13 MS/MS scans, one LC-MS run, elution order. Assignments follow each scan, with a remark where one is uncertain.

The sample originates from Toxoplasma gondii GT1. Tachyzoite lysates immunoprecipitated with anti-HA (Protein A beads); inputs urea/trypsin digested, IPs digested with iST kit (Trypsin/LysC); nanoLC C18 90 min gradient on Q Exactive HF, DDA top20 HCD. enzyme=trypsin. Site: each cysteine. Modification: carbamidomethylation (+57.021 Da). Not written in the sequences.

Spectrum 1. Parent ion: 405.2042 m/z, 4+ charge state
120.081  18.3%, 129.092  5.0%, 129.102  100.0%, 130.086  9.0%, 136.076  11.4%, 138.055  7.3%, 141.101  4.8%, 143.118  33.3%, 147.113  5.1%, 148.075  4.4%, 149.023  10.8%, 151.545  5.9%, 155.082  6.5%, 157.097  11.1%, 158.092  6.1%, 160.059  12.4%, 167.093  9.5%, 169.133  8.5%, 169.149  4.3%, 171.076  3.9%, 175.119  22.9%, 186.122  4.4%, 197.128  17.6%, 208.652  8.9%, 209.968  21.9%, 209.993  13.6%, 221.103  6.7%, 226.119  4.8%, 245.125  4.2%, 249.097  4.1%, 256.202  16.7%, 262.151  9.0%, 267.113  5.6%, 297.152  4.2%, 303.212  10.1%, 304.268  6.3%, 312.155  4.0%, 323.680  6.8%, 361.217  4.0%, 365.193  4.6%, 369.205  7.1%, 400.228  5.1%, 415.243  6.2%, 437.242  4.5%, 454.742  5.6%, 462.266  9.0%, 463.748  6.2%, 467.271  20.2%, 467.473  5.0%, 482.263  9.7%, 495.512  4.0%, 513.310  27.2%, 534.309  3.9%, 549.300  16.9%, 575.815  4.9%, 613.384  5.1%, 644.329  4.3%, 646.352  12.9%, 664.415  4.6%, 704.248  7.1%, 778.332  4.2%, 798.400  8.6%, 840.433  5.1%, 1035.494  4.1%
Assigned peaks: nothing assigned
Call: unassigned

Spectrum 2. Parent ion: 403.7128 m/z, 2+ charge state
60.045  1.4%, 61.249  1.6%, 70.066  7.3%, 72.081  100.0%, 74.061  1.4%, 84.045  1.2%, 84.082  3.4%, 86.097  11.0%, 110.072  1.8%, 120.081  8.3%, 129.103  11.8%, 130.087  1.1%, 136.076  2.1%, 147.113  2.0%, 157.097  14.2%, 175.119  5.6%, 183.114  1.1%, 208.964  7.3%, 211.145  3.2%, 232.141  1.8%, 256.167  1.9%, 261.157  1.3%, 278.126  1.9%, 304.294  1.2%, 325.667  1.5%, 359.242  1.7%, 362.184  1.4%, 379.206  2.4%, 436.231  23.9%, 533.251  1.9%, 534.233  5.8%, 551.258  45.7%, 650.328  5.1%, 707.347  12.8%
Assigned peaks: y1 147.113, y3 261.157, y7 650.328, y7++ 325.667, y8 707.347, b2 157.097, y1-NH3 130.087, a2 129.103, V immonium 72.081, K-NH3 immonium 84.082
Call: VGGM(ox)GKGGK
Chance of being right: 60%
Lower-ranked matches: none

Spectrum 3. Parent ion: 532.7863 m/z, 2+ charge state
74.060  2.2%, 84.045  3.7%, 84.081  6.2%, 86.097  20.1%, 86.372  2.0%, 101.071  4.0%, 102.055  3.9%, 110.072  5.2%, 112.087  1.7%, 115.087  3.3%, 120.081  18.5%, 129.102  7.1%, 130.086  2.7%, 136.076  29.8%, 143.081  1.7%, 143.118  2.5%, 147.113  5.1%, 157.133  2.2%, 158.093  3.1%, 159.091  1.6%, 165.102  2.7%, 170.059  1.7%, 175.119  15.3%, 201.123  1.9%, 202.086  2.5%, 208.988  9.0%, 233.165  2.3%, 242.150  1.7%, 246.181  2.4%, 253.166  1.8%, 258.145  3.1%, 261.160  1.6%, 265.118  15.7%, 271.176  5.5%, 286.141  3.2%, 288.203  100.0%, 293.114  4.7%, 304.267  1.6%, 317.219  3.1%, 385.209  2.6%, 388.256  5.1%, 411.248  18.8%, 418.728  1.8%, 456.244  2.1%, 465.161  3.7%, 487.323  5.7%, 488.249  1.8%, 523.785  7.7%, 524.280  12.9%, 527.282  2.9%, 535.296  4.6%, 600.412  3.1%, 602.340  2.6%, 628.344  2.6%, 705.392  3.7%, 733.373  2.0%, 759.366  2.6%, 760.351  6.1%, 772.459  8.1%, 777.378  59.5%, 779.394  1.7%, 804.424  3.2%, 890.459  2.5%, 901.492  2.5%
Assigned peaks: nothing assigned
Call: unassigned

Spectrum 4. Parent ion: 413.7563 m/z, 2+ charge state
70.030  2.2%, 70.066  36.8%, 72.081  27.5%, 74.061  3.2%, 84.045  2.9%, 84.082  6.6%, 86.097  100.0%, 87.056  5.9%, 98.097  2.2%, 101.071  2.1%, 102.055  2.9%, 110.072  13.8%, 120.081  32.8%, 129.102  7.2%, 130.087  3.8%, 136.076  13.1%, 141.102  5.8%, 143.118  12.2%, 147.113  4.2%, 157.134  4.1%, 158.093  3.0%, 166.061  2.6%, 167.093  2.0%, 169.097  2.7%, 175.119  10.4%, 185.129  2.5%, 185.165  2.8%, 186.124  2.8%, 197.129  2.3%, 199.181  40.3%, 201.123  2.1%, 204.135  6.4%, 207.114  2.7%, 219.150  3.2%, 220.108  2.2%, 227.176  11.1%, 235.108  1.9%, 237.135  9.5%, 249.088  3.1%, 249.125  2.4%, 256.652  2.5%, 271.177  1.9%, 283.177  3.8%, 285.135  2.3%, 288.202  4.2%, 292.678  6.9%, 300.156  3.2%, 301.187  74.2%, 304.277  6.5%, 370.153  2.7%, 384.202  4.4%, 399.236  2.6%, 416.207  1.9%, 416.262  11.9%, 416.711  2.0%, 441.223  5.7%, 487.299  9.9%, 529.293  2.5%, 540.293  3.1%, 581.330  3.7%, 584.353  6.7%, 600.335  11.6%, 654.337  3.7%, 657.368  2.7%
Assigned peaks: nothing assigned
Call: no confident match

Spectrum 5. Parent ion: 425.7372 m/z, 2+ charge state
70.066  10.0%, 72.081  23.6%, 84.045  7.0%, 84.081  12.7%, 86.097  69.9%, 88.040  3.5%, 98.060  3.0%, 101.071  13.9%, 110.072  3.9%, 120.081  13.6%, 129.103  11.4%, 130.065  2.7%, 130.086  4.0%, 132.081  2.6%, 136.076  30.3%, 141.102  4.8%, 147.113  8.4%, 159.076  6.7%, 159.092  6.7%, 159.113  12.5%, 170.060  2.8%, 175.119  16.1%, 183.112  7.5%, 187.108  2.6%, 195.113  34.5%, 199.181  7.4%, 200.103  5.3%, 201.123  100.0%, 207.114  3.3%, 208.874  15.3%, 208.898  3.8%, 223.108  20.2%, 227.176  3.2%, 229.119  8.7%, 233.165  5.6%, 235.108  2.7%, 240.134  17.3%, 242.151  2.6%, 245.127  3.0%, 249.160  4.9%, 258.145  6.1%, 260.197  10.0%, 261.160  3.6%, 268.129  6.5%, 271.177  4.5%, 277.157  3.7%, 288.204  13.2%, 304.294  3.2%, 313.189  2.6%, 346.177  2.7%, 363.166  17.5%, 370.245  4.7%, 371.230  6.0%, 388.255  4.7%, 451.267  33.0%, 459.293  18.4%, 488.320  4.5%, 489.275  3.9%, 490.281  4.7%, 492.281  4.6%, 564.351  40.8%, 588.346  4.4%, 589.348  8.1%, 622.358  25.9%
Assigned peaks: y1 147.113, y2 260.197, y3 388.255, y4 459.293, y5 622.358, b2 229.119, y1-H2O 129.103, y1-NH3 130.086, y3-H2O 370.245, y3-NH3 371.230, a1 88.040, a2 201.123, AQL internal 313.189, YAQ internal 363.166, Q-NH3 immonium 84.045, K-NH3 immonium 84.081, L/I immonium 86.097, Q immonium 101.071, Y immonium 136.076
Call: DLYAQLK
Chance of being right: 80%
Lower-ranked matches: none

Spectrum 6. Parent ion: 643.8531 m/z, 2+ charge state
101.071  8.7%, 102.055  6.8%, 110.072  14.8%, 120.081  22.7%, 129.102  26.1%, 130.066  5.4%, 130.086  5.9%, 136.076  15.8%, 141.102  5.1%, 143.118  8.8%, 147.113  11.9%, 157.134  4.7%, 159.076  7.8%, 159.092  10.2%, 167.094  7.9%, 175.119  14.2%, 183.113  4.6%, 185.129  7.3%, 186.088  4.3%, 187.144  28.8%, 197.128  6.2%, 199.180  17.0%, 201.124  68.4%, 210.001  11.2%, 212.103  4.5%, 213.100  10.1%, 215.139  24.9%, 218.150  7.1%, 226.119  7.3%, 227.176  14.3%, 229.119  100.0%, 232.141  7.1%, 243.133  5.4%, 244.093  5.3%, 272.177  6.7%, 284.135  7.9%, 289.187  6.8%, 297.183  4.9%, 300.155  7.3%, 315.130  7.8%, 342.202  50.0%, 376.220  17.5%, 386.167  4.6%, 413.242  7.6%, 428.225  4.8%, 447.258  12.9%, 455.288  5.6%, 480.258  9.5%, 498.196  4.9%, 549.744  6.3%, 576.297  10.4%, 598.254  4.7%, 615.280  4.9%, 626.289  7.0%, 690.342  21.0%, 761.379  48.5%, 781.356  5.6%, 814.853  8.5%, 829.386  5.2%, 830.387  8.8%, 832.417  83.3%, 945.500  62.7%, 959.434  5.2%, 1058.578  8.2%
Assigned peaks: nothing assigned
Call: none found

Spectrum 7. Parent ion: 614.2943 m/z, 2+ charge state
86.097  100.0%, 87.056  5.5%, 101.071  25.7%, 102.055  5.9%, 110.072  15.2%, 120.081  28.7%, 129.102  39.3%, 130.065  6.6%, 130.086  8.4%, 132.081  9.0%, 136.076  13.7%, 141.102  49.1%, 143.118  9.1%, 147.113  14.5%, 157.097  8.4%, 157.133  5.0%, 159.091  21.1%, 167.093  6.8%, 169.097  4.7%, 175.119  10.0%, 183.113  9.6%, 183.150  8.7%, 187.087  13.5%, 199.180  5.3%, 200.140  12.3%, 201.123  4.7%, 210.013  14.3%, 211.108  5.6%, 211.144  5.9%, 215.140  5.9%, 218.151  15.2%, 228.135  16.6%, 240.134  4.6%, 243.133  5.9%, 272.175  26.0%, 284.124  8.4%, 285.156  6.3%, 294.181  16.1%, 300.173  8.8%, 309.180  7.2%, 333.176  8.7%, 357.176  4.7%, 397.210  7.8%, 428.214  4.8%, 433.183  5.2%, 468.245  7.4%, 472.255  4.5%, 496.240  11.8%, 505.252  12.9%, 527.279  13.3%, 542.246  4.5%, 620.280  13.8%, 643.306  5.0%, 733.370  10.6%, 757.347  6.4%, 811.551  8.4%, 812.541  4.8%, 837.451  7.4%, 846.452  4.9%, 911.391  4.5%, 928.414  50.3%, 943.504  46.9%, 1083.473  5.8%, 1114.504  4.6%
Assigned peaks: nothing assigned
Call: none found

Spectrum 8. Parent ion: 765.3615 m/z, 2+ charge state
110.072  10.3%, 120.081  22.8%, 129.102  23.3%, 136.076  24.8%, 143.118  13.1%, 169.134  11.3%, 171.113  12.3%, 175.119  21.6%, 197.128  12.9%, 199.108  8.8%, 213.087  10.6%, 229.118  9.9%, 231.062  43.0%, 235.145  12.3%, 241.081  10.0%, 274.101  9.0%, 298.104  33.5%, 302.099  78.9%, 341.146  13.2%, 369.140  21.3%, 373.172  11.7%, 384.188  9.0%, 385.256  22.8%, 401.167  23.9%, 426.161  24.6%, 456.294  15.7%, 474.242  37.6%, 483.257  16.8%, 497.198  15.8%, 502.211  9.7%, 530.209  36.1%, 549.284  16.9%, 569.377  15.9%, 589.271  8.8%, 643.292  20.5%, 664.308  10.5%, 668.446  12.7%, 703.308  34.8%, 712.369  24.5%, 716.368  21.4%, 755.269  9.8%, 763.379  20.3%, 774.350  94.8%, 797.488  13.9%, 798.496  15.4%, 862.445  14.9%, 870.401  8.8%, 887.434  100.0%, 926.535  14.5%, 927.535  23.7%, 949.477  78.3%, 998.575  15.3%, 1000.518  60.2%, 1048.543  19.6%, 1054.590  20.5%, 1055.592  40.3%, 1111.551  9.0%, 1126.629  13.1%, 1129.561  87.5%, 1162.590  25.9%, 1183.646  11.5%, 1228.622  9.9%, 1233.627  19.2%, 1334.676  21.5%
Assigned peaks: nothing assigned
Call: none found

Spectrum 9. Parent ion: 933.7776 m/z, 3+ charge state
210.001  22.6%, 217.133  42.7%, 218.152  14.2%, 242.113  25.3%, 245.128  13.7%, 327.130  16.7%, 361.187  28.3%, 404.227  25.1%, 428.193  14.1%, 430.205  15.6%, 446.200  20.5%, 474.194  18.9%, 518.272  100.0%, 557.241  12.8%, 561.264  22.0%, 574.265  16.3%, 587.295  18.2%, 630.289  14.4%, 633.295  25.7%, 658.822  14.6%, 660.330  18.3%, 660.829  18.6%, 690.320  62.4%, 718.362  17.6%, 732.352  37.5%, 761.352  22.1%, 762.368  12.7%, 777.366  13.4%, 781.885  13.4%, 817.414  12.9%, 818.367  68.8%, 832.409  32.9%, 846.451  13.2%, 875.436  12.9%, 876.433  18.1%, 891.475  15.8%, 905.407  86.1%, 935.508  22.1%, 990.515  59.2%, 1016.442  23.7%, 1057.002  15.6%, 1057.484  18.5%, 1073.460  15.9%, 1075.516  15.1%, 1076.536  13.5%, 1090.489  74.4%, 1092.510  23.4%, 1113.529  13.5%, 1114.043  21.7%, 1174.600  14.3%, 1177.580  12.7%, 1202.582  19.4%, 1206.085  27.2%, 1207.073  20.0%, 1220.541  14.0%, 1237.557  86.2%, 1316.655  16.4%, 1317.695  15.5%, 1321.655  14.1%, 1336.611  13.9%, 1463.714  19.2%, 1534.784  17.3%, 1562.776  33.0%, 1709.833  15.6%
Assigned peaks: nothing assigned
Call: unassigned

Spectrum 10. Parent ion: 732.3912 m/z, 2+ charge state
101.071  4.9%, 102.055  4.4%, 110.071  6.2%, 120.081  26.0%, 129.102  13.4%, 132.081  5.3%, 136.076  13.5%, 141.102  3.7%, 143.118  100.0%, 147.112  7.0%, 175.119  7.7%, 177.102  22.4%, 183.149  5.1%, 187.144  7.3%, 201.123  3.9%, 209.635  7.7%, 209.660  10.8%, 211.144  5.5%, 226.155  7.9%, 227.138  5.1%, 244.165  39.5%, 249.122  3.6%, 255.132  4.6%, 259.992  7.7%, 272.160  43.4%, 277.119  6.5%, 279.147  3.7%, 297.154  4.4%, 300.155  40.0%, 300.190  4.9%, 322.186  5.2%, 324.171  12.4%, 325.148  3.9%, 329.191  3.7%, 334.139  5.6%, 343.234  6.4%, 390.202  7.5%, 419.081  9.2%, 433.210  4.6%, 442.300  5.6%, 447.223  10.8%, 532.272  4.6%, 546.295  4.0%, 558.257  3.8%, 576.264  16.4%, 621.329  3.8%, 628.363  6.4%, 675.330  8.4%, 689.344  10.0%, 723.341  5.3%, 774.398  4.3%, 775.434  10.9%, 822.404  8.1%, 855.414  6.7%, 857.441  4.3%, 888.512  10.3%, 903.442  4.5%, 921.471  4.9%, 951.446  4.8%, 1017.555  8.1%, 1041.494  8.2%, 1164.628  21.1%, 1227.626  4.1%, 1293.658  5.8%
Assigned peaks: nothing assigned
Call: none found

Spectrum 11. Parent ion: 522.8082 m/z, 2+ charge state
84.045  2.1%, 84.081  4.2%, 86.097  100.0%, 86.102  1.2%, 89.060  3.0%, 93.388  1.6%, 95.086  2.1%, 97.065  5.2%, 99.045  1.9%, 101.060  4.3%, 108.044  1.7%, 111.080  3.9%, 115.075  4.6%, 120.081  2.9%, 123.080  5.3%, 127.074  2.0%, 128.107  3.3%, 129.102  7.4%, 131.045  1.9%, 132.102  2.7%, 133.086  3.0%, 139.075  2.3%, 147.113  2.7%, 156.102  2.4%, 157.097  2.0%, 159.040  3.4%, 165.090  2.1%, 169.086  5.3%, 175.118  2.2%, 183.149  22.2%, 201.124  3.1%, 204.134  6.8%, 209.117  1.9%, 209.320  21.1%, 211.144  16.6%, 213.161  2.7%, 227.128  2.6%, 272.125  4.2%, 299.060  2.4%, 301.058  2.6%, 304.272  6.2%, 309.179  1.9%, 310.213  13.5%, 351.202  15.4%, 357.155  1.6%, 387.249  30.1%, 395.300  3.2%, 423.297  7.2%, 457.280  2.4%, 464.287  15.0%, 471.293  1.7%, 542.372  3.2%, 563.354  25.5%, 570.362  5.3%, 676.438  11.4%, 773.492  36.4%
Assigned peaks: nothing assigned
Call: not identified

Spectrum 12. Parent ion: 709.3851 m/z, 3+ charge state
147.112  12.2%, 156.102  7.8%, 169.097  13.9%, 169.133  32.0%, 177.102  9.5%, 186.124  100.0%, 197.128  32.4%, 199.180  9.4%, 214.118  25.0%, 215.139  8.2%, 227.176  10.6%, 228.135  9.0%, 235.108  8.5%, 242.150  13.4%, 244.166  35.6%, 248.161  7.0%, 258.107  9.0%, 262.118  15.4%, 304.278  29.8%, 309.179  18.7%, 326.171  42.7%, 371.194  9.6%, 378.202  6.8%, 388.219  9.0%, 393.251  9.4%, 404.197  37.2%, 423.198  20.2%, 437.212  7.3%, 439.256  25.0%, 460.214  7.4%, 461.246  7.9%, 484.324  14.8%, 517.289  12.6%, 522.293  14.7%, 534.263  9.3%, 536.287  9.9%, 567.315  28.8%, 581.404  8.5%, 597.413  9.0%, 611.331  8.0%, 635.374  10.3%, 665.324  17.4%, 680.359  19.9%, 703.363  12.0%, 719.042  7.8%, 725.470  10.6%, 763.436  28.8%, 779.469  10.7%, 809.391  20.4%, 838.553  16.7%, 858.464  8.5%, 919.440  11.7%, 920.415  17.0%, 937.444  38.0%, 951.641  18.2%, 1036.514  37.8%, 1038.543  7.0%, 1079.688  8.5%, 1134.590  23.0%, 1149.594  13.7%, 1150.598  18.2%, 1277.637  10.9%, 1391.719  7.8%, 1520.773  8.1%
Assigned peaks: nothing assigned
Call: no confident match
Several fragments fit a peptide of similar m/z: LLLQLLQLPVIR/2 at m/z 709.98, with b2 227.176, y4 484.324, b5 581.404, y5 597.413, y6 725.470, y7 838.553, y8 951.641, y9 1079.688

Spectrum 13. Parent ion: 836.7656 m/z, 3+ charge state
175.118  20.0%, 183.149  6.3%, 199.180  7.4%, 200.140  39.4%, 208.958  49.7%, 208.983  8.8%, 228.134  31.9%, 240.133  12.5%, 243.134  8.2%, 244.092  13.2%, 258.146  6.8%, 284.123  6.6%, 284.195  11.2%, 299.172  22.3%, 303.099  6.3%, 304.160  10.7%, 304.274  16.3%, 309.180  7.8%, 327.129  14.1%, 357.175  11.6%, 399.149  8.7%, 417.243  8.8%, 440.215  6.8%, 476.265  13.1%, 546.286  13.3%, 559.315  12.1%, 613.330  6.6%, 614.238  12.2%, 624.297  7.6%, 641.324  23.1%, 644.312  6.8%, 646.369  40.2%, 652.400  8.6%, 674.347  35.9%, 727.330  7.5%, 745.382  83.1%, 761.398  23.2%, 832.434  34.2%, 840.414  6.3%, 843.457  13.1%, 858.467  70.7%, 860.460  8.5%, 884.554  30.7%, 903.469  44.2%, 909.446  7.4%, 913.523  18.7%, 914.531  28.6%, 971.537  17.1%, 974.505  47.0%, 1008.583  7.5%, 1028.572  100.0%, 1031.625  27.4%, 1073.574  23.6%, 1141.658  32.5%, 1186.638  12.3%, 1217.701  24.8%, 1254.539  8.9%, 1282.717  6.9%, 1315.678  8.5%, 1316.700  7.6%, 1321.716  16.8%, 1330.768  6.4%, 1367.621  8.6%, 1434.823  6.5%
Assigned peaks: nothing assigned
Call: unassigned
Several fragments fit a peptide of similar m/z: IEKPIALENIAEIVAAADGIMVAR/3 at m/z 836.47, with y1 175.118, b2 243.134, y4 476.265, y6 646.369, b6 652.400, y7 761.398, y8 832.434, y9 903.469, y10 974.505, y11 1073.574, b13 1434.823